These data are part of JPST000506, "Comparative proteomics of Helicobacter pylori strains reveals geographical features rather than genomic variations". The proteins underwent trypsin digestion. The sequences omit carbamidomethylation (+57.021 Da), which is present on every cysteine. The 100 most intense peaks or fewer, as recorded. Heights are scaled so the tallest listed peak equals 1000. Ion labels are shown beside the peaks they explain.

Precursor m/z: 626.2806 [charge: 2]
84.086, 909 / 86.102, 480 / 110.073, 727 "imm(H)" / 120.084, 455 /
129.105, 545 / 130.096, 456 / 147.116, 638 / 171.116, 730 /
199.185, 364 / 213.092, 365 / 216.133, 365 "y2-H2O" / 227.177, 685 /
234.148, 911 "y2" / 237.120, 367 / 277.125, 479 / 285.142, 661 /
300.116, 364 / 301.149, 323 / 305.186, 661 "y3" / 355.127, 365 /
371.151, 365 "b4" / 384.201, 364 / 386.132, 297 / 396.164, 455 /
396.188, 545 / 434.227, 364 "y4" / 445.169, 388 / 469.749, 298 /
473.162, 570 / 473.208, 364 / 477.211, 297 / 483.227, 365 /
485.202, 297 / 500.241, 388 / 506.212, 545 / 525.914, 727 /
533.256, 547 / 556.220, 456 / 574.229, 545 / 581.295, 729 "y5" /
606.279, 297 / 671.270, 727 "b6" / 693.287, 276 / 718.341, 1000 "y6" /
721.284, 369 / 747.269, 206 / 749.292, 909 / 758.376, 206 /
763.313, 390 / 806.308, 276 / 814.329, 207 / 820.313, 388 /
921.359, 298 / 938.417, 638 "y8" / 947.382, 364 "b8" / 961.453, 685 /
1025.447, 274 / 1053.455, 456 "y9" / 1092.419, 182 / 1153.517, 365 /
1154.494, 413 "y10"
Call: PTDGYHFEASK
Estimated confidence: 0.99
Modified residues: none
Formula: C56H78N14O19
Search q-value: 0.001
Taxon: Helicobacter pylori
Measured neutral mass: 1250.547 Da
Cleavage: one end was not made by the enzyme